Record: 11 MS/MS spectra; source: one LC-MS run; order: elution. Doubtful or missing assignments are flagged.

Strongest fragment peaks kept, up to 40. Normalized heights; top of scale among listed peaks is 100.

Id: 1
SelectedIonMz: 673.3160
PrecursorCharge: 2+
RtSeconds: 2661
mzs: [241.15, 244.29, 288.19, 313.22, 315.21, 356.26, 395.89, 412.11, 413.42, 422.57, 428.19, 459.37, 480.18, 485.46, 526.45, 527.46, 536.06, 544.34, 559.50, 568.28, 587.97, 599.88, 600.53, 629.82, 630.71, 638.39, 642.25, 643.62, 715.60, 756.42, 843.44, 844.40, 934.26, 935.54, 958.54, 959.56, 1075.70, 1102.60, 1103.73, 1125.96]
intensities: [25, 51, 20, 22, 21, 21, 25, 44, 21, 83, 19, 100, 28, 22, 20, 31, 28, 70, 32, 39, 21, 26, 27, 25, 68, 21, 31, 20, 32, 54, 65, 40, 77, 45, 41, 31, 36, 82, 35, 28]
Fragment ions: 241.15 -> b2-H2O, 244.29 -> y2, 315.21 -> y3, 412.11 -> y4, 413.42 -> y8-H2O++, 422.57 -> y8++, 480.18 -> y9++, 544.34 -> y10++, 568.28 -> y5, 599.88 -> y11-H2O++, 638.39 -> y6-NH3, 756.42 -> y7, 843.44 -> y8, 844.40 -> y8 M+1, 934.26 -> b8, 958.54 -> y9, 959.56 -> y9 M+1, 1102.60 -> b10, 1103.73 -> b10 M+1
Candidate peptides:
1. [+42.0106]-SEEDSTSRPAPK - almost certain, 99%

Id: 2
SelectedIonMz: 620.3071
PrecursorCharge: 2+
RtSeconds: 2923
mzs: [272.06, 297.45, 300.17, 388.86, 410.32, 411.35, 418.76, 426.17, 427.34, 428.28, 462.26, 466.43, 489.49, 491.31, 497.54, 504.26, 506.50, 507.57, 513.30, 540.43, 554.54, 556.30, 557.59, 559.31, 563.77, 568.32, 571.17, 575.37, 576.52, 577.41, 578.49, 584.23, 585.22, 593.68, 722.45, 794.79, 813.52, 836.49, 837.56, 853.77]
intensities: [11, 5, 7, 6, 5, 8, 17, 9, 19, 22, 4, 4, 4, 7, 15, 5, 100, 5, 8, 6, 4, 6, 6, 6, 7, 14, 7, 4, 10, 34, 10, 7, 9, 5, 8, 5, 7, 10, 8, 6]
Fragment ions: 272.06 -> y2 or a3, 300.17 -> b3, 410.32 -> y3-H2O, 411.35 -> y3-NH3, 427.34 -> y7++, 428.28 -> y3, 497.54 -> y9-H2O++, 506.50 -> y9++, 563.77 -> y10++, 836.49 -> y7-NH3
Candidate peptides:
1. [+42.0106]-ADASPQAERPR - highly likely, 85%
2. other - less likely, 15%

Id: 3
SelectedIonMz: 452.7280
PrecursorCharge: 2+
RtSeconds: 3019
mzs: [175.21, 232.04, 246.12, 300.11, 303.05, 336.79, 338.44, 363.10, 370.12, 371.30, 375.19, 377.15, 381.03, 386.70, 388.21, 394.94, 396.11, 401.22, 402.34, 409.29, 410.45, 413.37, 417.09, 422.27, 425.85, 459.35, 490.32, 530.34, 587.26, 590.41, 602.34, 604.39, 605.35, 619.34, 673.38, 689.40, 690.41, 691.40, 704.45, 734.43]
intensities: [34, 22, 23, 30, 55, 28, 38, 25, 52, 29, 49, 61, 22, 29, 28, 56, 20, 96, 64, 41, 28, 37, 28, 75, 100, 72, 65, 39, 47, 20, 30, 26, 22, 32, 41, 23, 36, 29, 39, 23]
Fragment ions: 175.21 -> y1, 375.19 -> b4, 388.21 -> y9++, 402.34 -> y4, 459.35 -> y5, 530.34 -> y6, 587.26 -> y7, 602.34 -> b7, 673.38 -> b8
Candidate peptides:
1. [+42.0106]-SSTGAGVAGR - almost certain, 99%

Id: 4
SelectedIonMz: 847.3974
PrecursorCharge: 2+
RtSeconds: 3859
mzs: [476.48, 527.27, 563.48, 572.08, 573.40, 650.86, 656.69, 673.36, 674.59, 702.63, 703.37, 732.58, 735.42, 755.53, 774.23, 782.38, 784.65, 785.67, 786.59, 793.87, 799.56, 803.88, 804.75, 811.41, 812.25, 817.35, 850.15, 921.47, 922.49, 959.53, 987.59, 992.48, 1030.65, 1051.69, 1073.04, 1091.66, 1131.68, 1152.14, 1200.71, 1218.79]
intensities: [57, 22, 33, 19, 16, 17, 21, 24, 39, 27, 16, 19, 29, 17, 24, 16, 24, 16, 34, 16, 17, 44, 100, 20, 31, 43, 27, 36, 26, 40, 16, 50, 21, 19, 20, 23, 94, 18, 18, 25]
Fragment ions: 476.48 -> y5, 563.48 -> y6, 702.63 -> b7, 735.42 -> y8, 755.53 -> b8-H2O, 921.47 -> y10, 922.49 -> y10 M+1, 959.53 -> b10, 992.48 -> y11, 1030.65 -> b11, 1091.66 -> y12, 1131.68 -> b12, 1200.71 -> b13-H2O, 1218.79 -> b13
Candidate peptides:
1. SAQTSQVAADATSPSSSV - highly likely, 90%

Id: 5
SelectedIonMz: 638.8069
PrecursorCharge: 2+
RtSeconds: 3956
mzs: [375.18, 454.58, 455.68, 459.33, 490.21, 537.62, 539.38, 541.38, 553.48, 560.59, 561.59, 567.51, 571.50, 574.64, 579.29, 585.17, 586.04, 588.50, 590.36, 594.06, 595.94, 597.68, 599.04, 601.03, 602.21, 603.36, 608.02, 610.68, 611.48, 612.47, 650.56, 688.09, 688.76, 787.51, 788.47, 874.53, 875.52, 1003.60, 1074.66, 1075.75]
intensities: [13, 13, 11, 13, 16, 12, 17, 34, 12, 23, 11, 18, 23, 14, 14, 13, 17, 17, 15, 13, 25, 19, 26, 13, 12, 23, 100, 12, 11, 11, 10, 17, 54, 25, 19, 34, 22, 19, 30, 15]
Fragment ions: 490.21 -> b5, 541.38 -> y5, 588.50 -> y11++, 787.51 -> y7, 874.53 -> y8, 875.52 -> y8 M+1, 1003.60 -> y9, 1074.66 -> y10, 1075.75 -> y10 M+1
Candidate peptides:
1. TTAESVFSSGYK - almost certain, 99%

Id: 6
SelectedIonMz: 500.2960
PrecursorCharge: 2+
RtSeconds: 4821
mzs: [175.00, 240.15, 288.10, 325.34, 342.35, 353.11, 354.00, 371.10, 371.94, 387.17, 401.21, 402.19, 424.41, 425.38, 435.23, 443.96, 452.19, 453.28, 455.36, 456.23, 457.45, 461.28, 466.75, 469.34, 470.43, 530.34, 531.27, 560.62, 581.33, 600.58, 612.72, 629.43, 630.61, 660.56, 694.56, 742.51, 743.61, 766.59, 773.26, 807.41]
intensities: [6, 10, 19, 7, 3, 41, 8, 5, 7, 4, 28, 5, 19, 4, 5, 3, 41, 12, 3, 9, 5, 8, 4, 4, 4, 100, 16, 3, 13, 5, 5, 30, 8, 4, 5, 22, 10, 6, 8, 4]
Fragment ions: 175.00 -> y1, 240.15 -> b2-H2O, 288.10 -> y2, 353.11 -> b3-H2O, 371.10 -> b3, 401.21 -> y3, 402.19 -> y3 M+1, 452.19 -> b4-H2O, 453.28 -> b4-H2O M+1, 530.34 -> y4, 531.27 -> y4 M+1, 581.33 -> b5-H2O, 629.43 -> y5, 630.61 -> y5 M+1, 742.51 -> y6, 743.61 -> y6 M+1, 807.41 -> b7-H2O
Candidate peptides:
1. EQLVELLR - highly likely, 95%

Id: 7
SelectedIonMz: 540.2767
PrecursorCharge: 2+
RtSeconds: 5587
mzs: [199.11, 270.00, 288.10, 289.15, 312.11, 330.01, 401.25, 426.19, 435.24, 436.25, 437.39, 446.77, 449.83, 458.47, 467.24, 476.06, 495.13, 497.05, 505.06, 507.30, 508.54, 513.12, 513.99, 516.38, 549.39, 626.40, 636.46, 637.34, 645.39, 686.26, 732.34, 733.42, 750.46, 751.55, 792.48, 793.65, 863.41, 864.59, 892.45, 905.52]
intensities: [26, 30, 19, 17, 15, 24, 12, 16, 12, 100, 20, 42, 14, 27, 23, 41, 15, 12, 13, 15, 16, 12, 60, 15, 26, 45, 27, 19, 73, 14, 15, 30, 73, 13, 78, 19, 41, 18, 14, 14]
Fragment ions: 199.11 -> b2-H2O, 312.11 -> b3-H2O, 330.01 -> b3, 426.19 -> b4-H2O, 436.25 -> y3, 437.39 -> y3 M+1, 476.06 -> y8++, 513.12 -> b5-H2O, 549.39 -> y4, 626.40 -> b6-H2O, 636.46 -> y5, 732.34 -> y6-H2O, 750.46 -> y6, 751.55 -> y6 M+1, 863.41 -> y7, 864.59 -> y7 M+1, 905.52 -> b8
Candidate peptides:
1. [+42.0106]-SSLNSLFNR - almost certain, 99%

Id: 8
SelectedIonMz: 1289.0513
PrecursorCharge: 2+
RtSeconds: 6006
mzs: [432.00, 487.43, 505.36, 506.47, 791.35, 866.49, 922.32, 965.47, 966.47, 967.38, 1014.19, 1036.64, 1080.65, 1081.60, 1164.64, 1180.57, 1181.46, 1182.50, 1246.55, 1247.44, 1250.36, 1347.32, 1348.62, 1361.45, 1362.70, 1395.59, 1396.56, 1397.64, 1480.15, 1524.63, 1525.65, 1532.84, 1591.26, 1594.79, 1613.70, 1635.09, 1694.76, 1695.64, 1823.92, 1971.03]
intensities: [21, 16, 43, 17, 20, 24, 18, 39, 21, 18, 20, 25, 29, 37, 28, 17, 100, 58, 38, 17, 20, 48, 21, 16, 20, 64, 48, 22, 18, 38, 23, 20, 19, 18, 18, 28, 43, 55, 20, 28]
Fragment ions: no ion series assigned
Candidate peptides: none found

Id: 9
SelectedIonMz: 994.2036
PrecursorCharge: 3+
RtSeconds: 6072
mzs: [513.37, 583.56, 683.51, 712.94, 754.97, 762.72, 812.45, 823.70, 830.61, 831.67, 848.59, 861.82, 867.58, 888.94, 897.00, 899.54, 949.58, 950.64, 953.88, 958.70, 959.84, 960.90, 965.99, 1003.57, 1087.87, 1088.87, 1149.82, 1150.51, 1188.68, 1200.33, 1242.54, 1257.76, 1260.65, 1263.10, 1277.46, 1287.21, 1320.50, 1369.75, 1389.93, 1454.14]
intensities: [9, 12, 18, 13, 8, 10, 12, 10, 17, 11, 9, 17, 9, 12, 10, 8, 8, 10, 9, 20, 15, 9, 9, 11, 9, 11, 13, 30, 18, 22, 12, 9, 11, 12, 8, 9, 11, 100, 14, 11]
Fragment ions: no ion series assigned
Candidate peptides: no reliable match

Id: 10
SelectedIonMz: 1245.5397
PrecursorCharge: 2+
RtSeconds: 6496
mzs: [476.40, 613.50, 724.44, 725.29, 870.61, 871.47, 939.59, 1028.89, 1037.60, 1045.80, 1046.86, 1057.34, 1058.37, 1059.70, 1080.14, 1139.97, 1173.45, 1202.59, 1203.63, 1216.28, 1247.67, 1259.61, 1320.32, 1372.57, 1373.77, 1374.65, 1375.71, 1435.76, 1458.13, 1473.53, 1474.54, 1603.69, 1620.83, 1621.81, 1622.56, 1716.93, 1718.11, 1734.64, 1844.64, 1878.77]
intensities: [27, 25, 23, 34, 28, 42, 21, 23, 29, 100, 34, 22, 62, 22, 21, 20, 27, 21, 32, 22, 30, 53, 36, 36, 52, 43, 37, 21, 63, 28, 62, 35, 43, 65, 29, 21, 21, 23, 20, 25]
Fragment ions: 476.40 -> y4, 613.50 -> b6, 724.44 -> y6, 870.61 -> b9, 871.47 -> y7, 939.59 -> y16++, 1045.80 -> y18++, 1057.34 -> y8, 1372.57 -> y11, 1473.53 -> y12, 1620.83 -> y13, 1716.93 -> y14-NH3, 1718.11 -> y14-NH3 M+1
Candidate peptides:
1. LGDDPDGSLFTNSNWFTFDGER - highly likely, 90%

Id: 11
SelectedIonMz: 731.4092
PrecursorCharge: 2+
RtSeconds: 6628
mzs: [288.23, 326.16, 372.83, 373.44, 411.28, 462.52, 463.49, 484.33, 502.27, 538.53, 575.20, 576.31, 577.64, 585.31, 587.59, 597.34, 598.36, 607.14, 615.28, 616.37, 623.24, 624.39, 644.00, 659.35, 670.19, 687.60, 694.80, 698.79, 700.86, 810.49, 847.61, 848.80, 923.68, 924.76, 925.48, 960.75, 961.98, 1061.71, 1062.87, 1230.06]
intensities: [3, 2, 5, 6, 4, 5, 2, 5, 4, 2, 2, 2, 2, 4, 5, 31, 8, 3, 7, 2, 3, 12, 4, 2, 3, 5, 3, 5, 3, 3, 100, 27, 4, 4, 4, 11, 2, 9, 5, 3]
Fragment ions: 288.23 -> y2, 484.33 -> b4-H2O, 502.27 -> b4, 587.59 -> y5, 597.34 -> b5-H2O, 624.39 -> y10++, 847.61 -> y7, 848.80 -> y7 M+1, 960.75 -> y8, 1061.71 -> y9, 1062.87 -> y9 M+1
Candidate peptides:
1. DVWTLPYSLVLR - almost certain, 99%

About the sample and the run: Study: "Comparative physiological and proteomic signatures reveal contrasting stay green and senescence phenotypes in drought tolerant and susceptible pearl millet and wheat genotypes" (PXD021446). Organisms in this study: Triticum aestivum and [Pennisetum] glaucum subsp. monodii. Recorded for this sample: extract: total protein, SDS-PAGE pre-fractionated, in-gel tryptic digest. The proteins were cleaved with trypsin. Fragmentation: CID; instrument: LTQ Orbitrap Elite. Expect fragment mass errors of up to 0.5 m/z.